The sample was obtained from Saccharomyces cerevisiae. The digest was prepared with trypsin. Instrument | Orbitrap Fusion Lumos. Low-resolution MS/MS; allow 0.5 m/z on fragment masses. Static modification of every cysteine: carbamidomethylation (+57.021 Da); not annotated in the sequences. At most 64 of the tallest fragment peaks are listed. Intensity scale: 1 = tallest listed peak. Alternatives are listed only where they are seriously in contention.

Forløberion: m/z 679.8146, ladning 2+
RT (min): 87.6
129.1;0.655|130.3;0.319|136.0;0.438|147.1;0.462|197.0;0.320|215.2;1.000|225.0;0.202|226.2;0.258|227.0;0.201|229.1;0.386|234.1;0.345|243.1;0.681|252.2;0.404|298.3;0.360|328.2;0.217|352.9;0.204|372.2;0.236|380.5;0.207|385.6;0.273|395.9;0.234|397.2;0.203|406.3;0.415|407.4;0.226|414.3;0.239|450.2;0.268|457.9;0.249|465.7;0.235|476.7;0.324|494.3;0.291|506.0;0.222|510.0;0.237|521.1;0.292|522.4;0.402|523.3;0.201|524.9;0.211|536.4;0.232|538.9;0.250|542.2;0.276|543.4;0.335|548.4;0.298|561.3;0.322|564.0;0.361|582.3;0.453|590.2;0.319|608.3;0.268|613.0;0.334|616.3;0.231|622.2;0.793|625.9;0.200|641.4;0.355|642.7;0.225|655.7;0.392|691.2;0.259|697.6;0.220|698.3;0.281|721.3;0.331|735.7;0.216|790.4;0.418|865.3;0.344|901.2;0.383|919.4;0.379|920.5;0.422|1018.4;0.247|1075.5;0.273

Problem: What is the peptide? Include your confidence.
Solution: EIVES[+79.9663]VTDATSK, very high, 99%

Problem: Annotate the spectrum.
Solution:
129.1,y1-H2O
147.1,y1
215.2,a2
225.0,b2-H2O
234.1,y2
243.1,b2
395.9,y8-H3PO4²⁺
406.3,y4
510.0,y10-H3PO4²⁺
521.1,y5
622.2,y6
721.3,y7
790.4,y8-H3PO4
919.4,y9-H3PO4
1018.4,y10-H3PO4

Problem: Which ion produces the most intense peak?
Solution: m/z 215.2 is assigned as a2, that is, the first 2 residues (EI), charge 1+, minus CO.

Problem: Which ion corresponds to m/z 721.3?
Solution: m/z: 721.3 | Ion: y7 | Description: the last 7 residues (VTDATSK), charge 1+

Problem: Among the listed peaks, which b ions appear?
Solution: b2.